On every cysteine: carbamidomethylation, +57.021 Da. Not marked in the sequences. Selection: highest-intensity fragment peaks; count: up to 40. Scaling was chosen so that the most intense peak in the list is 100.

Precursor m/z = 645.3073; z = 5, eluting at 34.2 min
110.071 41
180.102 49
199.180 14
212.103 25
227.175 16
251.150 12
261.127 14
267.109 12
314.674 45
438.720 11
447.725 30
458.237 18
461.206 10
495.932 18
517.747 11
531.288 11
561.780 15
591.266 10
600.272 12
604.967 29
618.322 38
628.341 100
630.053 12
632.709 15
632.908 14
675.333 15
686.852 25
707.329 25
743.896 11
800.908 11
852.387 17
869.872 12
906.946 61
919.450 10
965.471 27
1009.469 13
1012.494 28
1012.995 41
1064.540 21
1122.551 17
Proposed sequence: LM(ox)ATHHPFTM(ox)PNPDDLHLLDEHPEQVR
Certainty: firm
Close rivals: -
PTMs: oxidation on M2 and oxidation on M10
Chemical formula: C140H212N40O44S2
Theoretical neutral mass: 3221.5023 Da
Intensity explained: 78%
Bonds covered: 13 of 26
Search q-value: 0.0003
Source protein: Aspartate--tRNA ligase (aspS, A0A2D3NFK7)
Protein positions: 443-469
Fragment matches: 531.288: y4; 628.341: y5; 314.674: y5++; 447.725: y7++; 1009.469: y8; 1122.551: y9; 561.780: y9++; 618.322: y10++; 686.852: y11++; 458.237: y11+++; 495.932: y12+++; 800.908: y13++; 906.946: y15++; 604.967: y15+++; 1012.494: y17++; 675.333: y17+++; 261.127: b2; 707.329: b6; 600.272: b10++; 438.720: y7-H2O++; 517.747: b9-H2O++; 591.266: b10-H2O++; 199.180: int. LL-CO; 212.103: int. PN; 227.175: int. LL; 251.150: int. LH; 267.109: int. EH; 110.071: Imm-H; 1012.995: y17++ iso1

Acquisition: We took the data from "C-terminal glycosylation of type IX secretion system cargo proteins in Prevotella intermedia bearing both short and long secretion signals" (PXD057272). The sample is from Prevotella intermedia ATCC 25611 = DSM 20706. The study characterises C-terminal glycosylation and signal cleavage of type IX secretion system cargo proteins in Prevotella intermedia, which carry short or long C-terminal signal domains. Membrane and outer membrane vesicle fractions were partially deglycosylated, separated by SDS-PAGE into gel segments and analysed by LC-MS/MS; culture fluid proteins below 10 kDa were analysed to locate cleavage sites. Experimental condition: strain: ATCC 25611; medium: brain-heart infusion and tryptic soy broth with hemin, vitamin K and cysteine; time: 24 h growth. The proteins were cleaved with trypsin. Instrument used: Orbitrap Fusion Lumos.